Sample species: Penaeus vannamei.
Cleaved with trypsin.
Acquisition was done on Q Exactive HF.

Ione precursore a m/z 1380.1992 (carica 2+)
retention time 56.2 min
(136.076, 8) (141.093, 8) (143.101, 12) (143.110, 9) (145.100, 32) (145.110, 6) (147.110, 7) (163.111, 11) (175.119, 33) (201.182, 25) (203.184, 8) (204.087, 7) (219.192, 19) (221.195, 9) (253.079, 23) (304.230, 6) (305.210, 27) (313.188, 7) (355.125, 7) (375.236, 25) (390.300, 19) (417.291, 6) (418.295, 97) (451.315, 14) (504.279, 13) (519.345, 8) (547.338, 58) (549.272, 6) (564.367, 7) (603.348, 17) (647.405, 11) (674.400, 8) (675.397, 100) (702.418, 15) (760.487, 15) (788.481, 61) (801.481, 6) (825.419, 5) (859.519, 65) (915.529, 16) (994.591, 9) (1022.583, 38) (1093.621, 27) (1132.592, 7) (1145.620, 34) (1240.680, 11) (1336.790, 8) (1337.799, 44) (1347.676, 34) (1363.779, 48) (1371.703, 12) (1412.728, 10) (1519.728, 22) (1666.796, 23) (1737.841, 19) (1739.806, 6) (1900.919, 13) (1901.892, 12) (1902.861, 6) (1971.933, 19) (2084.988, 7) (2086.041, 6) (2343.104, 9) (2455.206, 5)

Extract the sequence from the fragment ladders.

The precursor appears at m/z 1380.1992 with charge 2+; its neutral mass is 2758.384 Da.

Stepping through the y ions from the C-terminus, beginning from water plus a proton (19.018):
y1 175.119: +156.101 = R
y3 375.236: +200.117 = tentatively L/I + S, or T + V, order unknown
y4 504.279: +129.043 = E
y5 603.348: +99.069 = V
y6 702.418: +99.070 = V
y7 801.481: +99.063 = V
y8 915.529: +114.048 = N
y10 1145.620: +230.091 = tentatively E + T, or M + V, order unknown
y12 1347.676: +202.056 = tentatively D + S, order unknown
y14 1519.728: +172.052 = tentatively D + G, order unknown
y15 1666.796: +147.068 = F
y16 1737.841: +71.045 = A
y17 1900.919: +163.078 = Y
Subtract the last y ion from the whole peptide (MH+): 858.47 = unidentified residues

b ions: N-terminus first, starting mass one proton (1.007):
b1 418.295: +417.288 = L/I with the terminal +304.21
b2 547.338: +129.043 = E
b3 675.397: +128.059 = Q
b4 788.481: +113.084 = L/I
b5 859.519: +71.038 = A
b6 1022.583: +163.064 = Y
b7 1093.621: +71.038 = A
b8 1240.680: +147.059 = F
b10 1412.728: +172.048 = tentatively D + G, order unknown

What the steps support is (+304.21)-LEQLAYAF[172.048][202.056][230.091]NVVVE[200.117]R; they leave the rest open. L stands for leucine or isoleucine, which have the same mass.

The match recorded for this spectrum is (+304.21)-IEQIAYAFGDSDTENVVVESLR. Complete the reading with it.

172.048 Da is GD, whose residues add up to 172.048.
202.056 Da is SD, whose residues add up to 202.059.
230.091 Da is TE, whose residues add up to 230.090.
200.117 Da is SL, whose residues add up to 200.116.
The peptide's calculated mass is 2758.397 Da.

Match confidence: 99%
Fragment assignments: b3 at 675.397 | b1 at 418.295 | b5 at 859.519 | b4 at 788.481 | b2 at 547.338 | b6 at 1022.583 | y12 at 1347.676 | y10 at 1145.620 | y1 at 175.119 | b7 at 1093.621 | y3 at 375.236 | y15 at 1666.796 | y14 at 1519.728 | y16 at 1737.841 | y18 at 1971.933 | a1 at 390.300 | y5 at 603.348 | y8 at 915.529 | a4 at 760.487 | y6 at 702.418 | y17 at 1900.919 | y4 at 504.279 | precursor-NH3 2+ at 1371.703 | b8 at 1240.680 | a3 at 647.405 | b10 at 1412.728 | a6 at 994.591 | Y immonium at 136.076 | a2 at 519.345 | internal-QIA at 313.188 | y7 at 801.481 | b20-NH3 at 2455.206